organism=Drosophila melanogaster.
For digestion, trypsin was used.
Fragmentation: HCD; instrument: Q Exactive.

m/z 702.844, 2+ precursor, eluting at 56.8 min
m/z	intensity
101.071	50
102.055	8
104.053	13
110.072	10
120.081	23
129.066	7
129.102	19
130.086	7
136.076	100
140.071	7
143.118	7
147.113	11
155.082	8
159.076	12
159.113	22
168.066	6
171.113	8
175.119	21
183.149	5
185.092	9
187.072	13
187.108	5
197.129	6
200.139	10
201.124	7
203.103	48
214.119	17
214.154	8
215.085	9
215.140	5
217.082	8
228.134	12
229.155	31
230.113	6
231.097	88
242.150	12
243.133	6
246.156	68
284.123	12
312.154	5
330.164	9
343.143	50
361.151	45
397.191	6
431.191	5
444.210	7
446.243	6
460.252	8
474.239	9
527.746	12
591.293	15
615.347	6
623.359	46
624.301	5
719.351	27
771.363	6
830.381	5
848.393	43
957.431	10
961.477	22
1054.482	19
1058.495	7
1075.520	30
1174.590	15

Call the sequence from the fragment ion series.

The precursor sits at m/z 702.844 with charge 2+, so the neutral mass is 1403.673 Da.

y series, C-terminal residue first, counted from water plus a proton (19.018):
y1 175.119: +156.101 = R
y2 246.156: +71.037 = A
y4 460.252: +214.096 = a gap that could be D + V
y5 591.293: +131.041 = M
y6 719.351: +128.058 = Q
y7 848.393: +129.042 = E
y8 961.477: +113.084 = L/I
y9 1075.520: +114.043 = N
y10 1174.590: +99.070 = V
Remainder from the last y ion to MH+: 230.09 = a gap that could be E + T, or M + V

b ions in order from the N-terminus, measured from a proton (1.007):
b2 231.097: +230.090 = a gap that could be E + T, or M + V
b3 330.164: +99.067 = V
b4 444.210: +114.046 = N

Together the steps give <230.090>VNLEQM<214.096>AR, with each open stretch written as its mass. Any L could be I.

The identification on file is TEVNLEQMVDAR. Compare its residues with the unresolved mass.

Gap 230.090 -> TE (230.090)
Gap 214.096 -> VD (214.095)
Peptide mass: 1403.671 Da (calculated).

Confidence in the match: high
Explained peaks: 101.071 = immonium Q, 102.055 = immonium E, 104.053 = immonium M, 175.119 = y1, 203.103 = a2, 231.097 = b2, 246.156 = y2, 312.154 = b3-H2O, 330.164 = b3, 444.210 = b4, 460.252 = y4, 591.293 = y5, 719.351 = y6, 830.381 = y7-H2O, 848.393 = y7, 961.477 = y8, 1058.495 = y9-NH3, 1075.520 = y9, 1174.590 = y10